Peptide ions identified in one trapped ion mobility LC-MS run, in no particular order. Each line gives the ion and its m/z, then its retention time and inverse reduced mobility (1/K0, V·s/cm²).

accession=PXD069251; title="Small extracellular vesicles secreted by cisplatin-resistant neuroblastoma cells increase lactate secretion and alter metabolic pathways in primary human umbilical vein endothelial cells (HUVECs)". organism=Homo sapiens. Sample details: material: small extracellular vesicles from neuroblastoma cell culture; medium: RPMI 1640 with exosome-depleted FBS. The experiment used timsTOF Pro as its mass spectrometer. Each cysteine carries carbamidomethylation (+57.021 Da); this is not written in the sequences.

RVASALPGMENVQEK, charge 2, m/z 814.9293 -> 1/K0 1.051, RT 20.7 min
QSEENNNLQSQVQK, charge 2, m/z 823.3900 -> 1/K0 1.041, RT 11.8 min
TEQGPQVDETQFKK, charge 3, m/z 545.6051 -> 1/K0 0.805, RT 14.6 min
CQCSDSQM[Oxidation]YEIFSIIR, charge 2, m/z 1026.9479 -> 1/K0 1.154, RT 45.5 min
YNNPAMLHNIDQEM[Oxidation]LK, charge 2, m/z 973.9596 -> 1/K0 1.167, RT 26.1 min
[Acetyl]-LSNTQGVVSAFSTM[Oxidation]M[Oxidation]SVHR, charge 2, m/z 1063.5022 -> 1/K0 1.312, RT 32.0 min
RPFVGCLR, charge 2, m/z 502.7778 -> 1/K0 0.851, RT 15.4 min
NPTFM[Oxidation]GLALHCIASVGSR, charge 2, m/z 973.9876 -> 1/K0 1.252, RT 36.7 min
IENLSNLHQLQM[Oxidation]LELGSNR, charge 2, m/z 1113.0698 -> 1/K0 1.236, RT 36.3 min
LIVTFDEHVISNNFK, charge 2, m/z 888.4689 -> 1/K0 1.173, RT 39.2 min
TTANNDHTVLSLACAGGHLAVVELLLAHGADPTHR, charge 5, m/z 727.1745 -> 1/K0 0.978, RT 49.3 min
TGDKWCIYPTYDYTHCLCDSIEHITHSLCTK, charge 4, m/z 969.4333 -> 1/K0 1.098, RT 47.6 min
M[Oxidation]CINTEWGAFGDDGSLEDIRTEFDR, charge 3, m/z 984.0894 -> 1/K0 1.012, RT 46.4 min
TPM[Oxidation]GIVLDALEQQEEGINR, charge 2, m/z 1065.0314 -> 1/K0 1.186, RT 44.2 min
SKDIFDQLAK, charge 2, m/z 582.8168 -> 1/K0 0.901, RT 26.1 min
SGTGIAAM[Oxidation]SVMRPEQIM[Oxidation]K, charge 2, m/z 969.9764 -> 1/K0 1.214, RT 22.5 min
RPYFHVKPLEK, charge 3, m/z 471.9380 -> 1/K0 0.817, RT 13.7 min
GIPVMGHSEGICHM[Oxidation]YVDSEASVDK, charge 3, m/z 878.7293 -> 1/K0 0.996, RT 25.5 min
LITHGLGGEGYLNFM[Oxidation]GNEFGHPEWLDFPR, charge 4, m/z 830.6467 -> 1/K0 1.019, RT 48.5 min
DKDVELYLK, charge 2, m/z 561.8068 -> 1/K0 0.900, RT 22.3 min
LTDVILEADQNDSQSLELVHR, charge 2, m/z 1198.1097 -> 1/K0 1.304, RT 38.6 min
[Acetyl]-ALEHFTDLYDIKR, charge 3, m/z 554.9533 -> 1/K0 0.820, RT 34.8 min
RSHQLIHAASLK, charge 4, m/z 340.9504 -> 1/K0 0.735, RT 9.6 min
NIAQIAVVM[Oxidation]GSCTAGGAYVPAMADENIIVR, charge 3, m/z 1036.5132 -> 1/K0 1.275, RT 47.2 min
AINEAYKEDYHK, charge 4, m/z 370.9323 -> 1/K0 0.715, RT 10.2 min
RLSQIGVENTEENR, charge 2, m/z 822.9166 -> 1/K0 1.033, RT 14.3 min
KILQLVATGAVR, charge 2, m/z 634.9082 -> 1/K0 0.945, RT 25.7 min
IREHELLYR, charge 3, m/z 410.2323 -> 1/K0 0.774, RT 12.9 min
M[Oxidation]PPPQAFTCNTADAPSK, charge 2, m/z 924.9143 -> 1/K0 1.111, RT 19.0 min
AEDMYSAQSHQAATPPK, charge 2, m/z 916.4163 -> 1/K0 1.192, RT 12.9 min
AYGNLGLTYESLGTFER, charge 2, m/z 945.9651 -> 1/K0 1.140, RT 43.2 min
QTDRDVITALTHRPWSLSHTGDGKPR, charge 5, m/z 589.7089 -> 1/K0 0.882, RT 27.7 min
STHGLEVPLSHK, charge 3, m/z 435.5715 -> 1/K0 0.739, RT 14.5 min
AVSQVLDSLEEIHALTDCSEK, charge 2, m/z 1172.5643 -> 1/K0 1.342, RT 46.6 min
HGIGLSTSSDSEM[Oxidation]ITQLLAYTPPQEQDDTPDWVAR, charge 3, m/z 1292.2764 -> 1/K0 1.098, RT 48.0 min
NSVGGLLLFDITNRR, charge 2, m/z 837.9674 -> 1/K0 1.142, RT 43.8 min
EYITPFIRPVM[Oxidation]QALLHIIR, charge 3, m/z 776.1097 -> 1/K0 1.013, RT 55.3 min
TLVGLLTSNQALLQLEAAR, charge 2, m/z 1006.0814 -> 1/K0 1.188, RT 54.0 min
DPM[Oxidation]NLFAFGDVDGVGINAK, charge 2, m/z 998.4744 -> 1/K0 1.173, RT 48.6 min
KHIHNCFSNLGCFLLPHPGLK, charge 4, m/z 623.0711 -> 1/K0 0.907, RT 33.6 min
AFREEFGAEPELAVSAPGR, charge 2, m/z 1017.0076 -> 1/K0 1.195, RT 32.3 min
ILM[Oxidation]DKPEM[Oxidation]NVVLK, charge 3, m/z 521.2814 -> 1/K0 0.822, RT 20.1 min
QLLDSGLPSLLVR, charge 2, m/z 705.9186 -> 1/K0 1.007, RT 47.6 min
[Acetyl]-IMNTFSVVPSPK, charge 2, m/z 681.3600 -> 1/K0 0.971, RT 46.5 min
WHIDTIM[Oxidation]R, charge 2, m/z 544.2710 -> 1/K0 0.851, RT 20.7 min
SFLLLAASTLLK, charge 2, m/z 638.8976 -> 1/K0 1.005, RT 56.9 min
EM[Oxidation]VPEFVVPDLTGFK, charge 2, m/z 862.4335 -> 1/K0 1.087, RT 50.4 min
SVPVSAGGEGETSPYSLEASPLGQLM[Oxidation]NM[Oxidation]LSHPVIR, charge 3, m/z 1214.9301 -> 1/K0 1.097, RT 50.3 min
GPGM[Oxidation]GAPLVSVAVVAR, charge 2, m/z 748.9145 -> 1/K0 1.019, RT 34.3 min
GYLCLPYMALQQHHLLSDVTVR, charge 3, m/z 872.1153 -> 1/K0 1.068, RT 45.1 min
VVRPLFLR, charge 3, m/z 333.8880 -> 1/K0 0.734, RT 25.0 min
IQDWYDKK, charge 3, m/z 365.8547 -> 1/K0 0.683, RT 14.0 min